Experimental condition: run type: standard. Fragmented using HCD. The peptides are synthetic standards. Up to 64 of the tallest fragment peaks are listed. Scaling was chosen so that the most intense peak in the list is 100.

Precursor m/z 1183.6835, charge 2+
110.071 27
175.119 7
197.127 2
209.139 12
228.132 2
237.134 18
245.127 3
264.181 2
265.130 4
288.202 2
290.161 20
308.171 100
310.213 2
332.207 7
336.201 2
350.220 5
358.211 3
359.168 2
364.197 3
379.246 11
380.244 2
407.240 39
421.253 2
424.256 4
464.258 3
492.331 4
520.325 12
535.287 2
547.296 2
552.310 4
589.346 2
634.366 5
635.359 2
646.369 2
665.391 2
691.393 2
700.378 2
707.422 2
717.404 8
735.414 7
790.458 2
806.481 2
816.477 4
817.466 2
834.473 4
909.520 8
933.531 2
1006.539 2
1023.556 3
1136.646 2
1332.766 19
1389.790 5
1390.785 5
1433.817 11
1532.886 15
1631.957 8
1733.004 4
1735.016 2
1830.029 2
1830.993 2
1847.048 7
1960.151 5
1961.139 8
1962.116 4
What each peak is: 175.119 y_1, 288.202 y_2, 552.310 y_4, 665.391 y_5, 909.520 y_7, 1023.556 y_8, 1136.646 y_9, 1332.766 y_11, 1433.817 y_12, 717.404 y_12^2, 1532.886 y_13, 1631.957 y_14, 816.477 y_14^2, 1733.004 y_15, 1847.048 y_16, 1960.151 y_17, 308.171 b_3, 407.240 b_4, 520.325 b_5, 634.366 b_6, 735.414 b_7, 834.473 b_8, 535.287 y_4-17, 1006.539 y_8-17, 1830.029 y_16-17, 290.161 b_3-18, 817.466 b_8-17, 379.246 a_4, 492.331 a_5, 707.422 a_7, 197.127 PV internal, 209.139 VH-28 internal, 228.132 LN internal, 237.134 VH internal, 245.127 PF internal, 310.213 PVL internal, 336.201 VHV internal, 350.220 HVL internal, 358.211 PFI internal, 359.168 NPF internal, 424.256 PVLN internal, 464.258 HVLN internal, 110.071 H immonium, 1961.139 y_17 M+1
Interpretation: AVHVLNTVVTPVLNPFIYTLR (99%)
Mods: none
Mass error: +0.1 ppm
Bonds covered: 15 of 20
Neutral mass: 2365.352 Da
Order not shown by the fragments: A1-H3, P11-V12, P15-F16, Y18-T19